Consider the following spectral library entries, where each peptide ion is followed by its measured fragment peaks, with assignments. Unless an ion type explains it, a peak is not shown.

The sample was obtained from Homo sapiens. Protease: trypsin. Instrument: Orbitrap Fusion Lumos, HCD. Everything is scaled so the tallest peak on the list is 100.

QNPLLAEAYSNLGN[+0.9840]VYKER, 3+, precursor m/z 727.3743
m=175.118 i=22 (y1)
m=201.087 i=14 (AE internal)
m=211.144 i=32 (PL internal)
m=225.098 i=27 (b2-H2O)
m=226.082 i=37 (b2-NH3)
m=272.124 i=14 (AEA internal)
m=304.162 i=13 (y2)
m=323.135 i=43 (b3-NH3)
m=324.228 i=18 (PLL internal)
m=436.219 i=46 (b4-NH3)
m=524.308 i=15 (PLLAE internal)
m=590.803 i=15 (y10²⁺)
m=595.322 i=20 (y4)
m=672.335 i=19 (y11²⁺)
m=694.388 i=27 (y5)
m=707.853 i=28 (y12²⁺)
m=721.369 i=22 (p-H2O³⁺)
m=748.399 i=17 (b7-H2O)
m=772.375 i=25 (y13²⁺)
m=807.894 i=71 (y14²⁺)
m=809.413 i=20 (y6)
m=819.437 i=24 (b8-H2O)
m=864.436 i=50 (y15²⁺)
m=866.439 i=100 (y7)
m=920.979 i=14 (y16²⁺)
m=969.504 i=89 (y17²⁺)
m=979.523 i=36 (y8)
m=1163.574 i=13 (y10-NH3)
m=1180.599 i=67 (y10)
m=1343.663 i=37 (y11)
m=1414.702 i=27 (y12)
m=1543.743 i=15 (y13)
m=1614.781 i=14 (y14)
Posterior probability: 99%